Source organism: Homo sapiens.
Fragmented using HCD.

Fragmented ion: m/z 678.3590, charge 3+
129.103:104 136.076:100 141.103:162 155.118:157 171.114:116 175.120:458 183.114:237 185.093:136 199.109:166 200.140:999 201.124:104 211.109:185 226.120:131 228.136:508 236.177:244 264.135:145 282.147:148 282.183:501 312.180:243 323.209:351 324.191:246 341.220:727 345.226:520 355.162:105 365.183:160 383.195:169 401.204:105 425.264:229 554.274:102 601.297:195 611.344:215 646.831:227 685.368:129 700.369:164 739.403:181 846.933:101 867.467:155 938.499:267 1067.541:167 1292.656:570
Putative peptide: NLLPTTTPQEAQQWLHR
Confidence in the match: very strong
Theoretical neutral mass: 2032.0490 Da | Error: +3.0 ppm | Share of listed intensity explained: 65% | Cleavages seen: 11 of 16 | Protein: Alpha-globin transcription factor CP2 (TFCP2, Q12800) | Measured neutral mass: 2032.055 Da
Fragment annotation: 200.140: a2; 341.220: b3; 1292.656: y10; 228.136: b2; 175.120: y1; 323.209: b3-H2O; 938.499: y7; 324.191: b3-NH3; 312.180: y2; 425.264: y3; 646.831: y10++; 611.344: y4; 211.109: b2-NH3; 739.403: y5; 1067.541: y8; 199.109: internal PT; 867.467: y6; 226.120: internal PQ; 171.114: internal PT-CO; 401.204: internal PTTT; 355.162: internal PQE; 846.933: y14++